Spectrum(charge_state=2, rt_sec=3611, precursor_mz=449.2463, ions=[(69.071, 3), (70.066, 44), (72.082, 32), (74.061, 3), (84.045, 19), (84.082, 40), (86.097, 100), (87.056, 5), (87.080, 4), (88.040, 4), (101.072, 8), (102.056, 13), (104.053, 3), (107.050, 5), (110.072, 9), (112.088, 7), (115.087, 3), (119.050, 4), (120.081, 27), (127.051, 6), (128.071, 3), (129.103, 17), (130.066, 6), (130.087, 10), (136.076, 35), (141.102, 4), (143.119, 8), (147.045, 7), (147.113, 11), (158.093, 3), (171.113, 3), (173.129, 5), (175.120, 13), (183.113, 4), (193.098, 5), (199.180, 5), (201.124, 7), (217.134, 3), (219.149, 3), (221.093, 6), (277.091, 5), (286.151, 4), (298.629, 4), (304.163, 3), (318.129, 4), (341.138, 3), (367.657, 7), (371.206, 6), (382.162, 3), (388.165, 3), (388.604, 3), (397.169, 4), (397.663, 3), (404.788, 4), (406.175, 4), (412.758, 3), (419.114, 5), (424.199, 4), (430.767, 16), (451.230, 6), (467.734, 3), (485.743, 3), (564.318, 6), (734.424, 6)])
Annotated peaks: 175.120 [y1], 304.163 [y2], 451.230 [y3], 564.318 [y4], 734.424 [y6], 221.093 [b2], 158.093 [y1-NH3], 286.151 [y2-H2O], 193.098 [a2], 84.045 [immonium E-H2O], 86.097 [immonium L/I], 102.056 [immonium E], 112.088 [immonium R-NH3], 120.081 [immonium F], 136.076 [immonium Y]
Proposed sequence: YGLLFER - firm
Theoretical neutral mass: 896.4756 Da; Cleavages seen: 6 of 6; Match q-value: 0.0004; Protein: Anaphase-promoting complex subunit 1 (ANAPC1, Q9H1A4); Residues: 185-191; Protein's organism: Homo sapiens; Observed mass: 896.478 Da; Order taken from the database: none

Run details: The sample was taken from Homo sapiens. Sample details: treatment: vehicle (DMSO); time: 7 h; method: label-free. Digested with trypsin. Spectra were acquired by HCD fragmentation.